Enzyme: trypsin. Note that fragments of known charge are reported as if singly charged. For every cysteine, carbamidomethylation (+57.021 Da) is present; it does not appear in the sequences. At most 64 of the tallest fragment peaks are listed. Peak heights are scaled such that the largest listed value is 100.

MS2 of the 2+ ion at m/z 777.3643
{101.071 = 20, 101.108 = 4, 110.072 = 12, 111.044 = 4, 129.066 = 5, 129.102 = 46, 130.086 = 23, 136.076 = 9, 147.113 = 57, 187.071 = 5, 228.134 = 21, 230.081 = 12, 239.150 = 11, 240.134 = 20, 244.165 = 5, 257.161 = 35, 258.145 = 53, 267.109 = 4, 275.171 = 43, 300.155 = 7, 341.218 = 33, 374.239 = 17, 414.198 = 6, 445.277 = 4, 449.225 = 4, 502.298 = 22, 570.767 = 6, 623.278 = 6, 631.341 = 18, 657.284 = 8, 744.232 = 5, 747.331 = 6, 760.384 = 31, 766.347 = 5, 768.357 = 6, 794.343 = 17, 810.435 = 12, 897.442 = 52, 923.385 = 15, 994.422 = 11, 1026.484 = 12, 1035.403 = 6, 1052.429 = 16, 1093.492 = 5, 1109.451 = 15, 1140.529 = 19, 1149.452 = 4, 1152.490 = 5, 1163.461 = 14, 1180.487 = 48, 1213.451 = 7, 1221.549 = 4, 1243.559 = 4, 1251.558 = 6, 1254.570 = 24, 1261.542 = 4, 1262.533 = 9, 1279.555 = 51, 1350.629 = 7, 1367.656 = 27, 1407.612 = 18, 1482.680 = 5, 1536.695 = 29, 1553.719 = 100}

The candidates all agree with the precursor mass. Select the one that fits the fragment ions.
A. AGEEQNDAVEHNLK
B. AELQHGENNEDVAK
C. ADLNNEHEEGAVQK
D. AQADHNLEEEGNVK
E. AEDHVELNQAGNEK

ADLNNEHEEGAVQK, labeled C. The matched b and y ions number 7 for A, 3 for B, 26 for C, 3 for D and 3 for E.

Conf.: 99%
Peak annotations: 101.071 is immonium Q, 101.108 is immonium K, 110.072 is immonium H, 129.066 is internal GA, 129.102 is y1-H2O, 130.086 is y1-NH3, 147.113 is y1, 187.071 is b2, 228.134 is internal LN, 257.161 is y2-H2O, 258.145 is y2-NH3, 267.109 is internal EH, 275.171 is y2, 300.155 is b3, 374.239 is y3, 414.198 is b4, 445.277 is y4, 449.225 is y8^2, 502.298 is y5, 570.767 is y10^2, 631.341 is y6, 657.284 is b6, 760.384 is y7, 766.347 is a7, 768.357 is p-H2O^2, 794.343 is b7, 897.442 is y8, 923.385 is b8, 1026.484 is y9, 1035.403 is b9-NH3, 1052.429 is b9, 1109.451 is b10, 1140.529 is y10, 1152.490 is a11, 1163.461 is b11-NH3, 1180.487 is b11, 1251.558 is a12, 1254.570 is y11, 1261.542 is b12-H2O, 1262.533 is b12-NH3, 1279.555 is b12, 1350.629 is y12-NH3, 1367.656 is y12, 1407.612 is b13, 1482.680 is y13, 1553.719 is p